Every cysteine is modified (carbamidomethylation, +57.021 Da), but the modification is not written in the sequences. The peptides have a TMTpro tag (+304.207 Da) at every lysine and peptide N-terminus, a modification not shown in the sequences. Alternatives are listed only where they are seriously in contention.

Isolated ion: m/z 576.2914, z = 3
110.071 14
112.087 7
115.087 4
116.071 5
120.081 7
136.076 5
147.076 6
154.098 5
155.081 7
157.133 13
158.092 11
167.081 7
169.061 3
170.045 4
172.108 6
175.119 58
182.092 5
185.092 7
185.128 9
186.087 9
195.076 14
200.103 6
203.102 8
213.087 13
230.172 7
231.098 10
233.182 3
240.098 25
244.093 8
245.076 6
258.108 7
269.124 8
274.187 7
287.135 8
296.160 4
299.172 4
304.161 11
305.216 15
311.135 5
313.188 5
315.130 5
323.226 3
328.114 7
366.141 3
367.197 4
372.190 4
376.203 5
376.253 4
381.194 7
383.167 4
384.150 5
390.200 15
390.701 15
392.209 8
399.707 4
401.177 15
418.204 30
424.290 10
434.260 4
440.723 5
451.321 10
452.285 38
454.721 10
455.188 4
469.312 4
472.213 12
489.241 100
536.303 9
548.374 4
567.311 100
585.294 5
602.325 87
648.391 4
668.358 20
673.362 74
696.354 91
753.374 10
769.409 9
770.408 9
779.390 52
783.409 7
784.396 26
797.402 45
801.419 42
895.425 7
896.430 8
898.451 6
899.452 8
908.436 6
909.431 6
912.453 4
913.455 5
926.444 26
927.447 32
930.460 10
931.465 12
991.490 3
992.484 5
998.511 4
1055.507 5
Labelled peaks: Imm-R-NH3 (112.087), Imm-F (120.081), internal-AL-CO (157.133), y1-NH3 (158.092), internal-QA-CO (172.108), y1 (175.119), internal-AL (185.128), internal-AN (186.087), internal-QA (200.103), internal-ET-CO (203.102), internal-ET-H2O (213.087), internal-ET (231.098), internal-EQ-H2O (240.098), internal-NE (244.093), internal-DE (245.076), internal-EQ (258.108), y2-NH3 (287.135), internal-LAN (299.172), y2 (304.161), cleaved tag (305.216), internal-QAL (313.188), internal-ANE (315.130), y7-H2O++ (392.209), y3-NH3 (401.177), y3 (418.204), a1 (424.290), b1 (452.285), y4-NH3 (472.213), y4 (489.241), b2 (567.311), y5-NH3 (585.294), y5 (602.325), a3 (668.358), y6 (673.362), b3 (696.354), a4 (769.409), b4-H2O (779.390), y7-H2O (783.409), y7-NH3 (784.396), b4 (797.402), y7 (801.419), a5 (898.451), b5-H2O (908.436), b5-H2O isotope (909.431), y8-H2O (912.453), b5 (926.444), y8 (930.460)
Candidate: FDETEQALANER
Estimated probability: 99%
Other contenders: nothing close
Monoisotopic mass: 1725.8494 Da
Intensity explained: 75%
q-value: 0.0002
Organism: Homo sapiens
Order not fixed by the main ion series: none

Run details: Organism: Homo sapiens. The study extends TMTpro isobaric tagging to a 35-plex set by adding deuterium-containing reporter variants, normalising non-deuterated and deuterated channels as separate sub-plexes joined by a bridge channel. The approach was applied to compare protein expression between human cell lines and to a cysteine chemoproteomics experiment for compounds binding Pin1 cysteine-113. Recorded for this sample: material: cells. The peptides result from digestion with trypsin. Which fragmentation method? HCD.